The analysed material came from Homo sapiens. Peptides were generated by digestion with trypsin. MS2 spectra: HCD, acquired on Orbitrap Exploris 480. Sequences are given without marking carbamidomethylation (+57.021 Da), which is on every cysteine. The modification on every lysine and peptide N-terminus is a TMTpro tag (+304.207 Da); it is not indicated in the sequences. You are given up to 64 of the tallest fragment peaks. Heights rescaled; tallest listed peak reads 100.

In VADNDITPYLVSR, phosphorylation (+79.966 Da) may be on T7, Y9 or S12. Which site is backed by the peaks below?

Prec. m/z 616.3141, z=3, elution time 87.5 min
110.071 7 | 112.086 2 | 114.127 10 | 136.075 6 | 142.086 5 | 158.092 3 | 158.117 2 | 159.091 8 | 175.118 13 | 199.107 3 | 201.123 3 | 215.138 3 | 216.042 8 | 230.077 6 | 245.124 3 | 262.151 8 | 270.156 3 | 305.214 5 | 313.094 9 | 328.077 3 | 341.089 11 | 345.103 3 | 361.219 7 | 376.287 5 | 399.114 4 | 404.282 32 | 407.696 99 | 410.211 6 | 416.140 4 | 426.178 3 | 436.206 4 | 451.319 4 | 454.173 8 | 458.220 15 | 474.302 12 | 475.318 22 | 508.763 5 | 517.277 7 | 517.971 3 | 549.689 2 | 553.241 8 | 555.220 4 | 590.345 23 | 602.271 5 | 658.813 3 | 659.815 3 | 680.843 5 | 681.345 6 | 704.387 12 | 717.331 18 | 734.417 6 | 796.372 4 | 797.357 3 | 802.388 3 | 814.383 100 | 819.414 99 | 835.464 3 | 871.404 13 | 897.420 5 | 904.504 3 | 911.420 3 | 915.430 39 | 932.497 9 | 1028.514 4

Ion(s) y6 2+ at 407.696, y5 at 717.331 and y6 at 814.383: match for Y9, no match for T7. Evidence: y2 at 262.151, y3 at 361.219 and y4 at 474.302. Fits Y9. Does not fit S12. Modification site Y9, peptide VADNDITPY[Phospho]LVSR.

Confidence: 0.99
Peak annotations: 175.118: y1 +R, 262.151: y2 +S, 361.219: y3 +V, 474.302: y4 +L, 717.331: y5 +Y[Phospho], 814.383: y6 +P, 407.696: y6 2+, 915.430: y7 +T, 458.220: y7 2+, 1028.514: y8 +I, 404.282: b1 +V, 475.318: b2 +A, 590.345: b3 +D, 704.387: b4 +N, 819.414: b5 +D, 932.497: b6 +I, 158.092: y1-NH3, 245.124: y2-NH3, 796.372: y6-H2O, 797.357: y6-NH3, 897.420: y7-H2O, 802.388: b5-NH3, 376.287: a1, 904.504: a6, 199.107: internal-TP, 215.138: internal-IT, 230.077: internal-DN, 313.094: internal-PY[Phospho]-CO, 341.089: internal-PY[Phospho], 345.103: internal-DND, 416.140: internal-ADND, 454.173: internal-PY[Phospho]L, 553.241: internal-PY[Phospho]LV, 555.220: internal-ITPY[Phospho], 112.086: R-NH3 immonium, 136.075: Y immonium, 216.042: Y(ph) immonium, 305.214: tag ion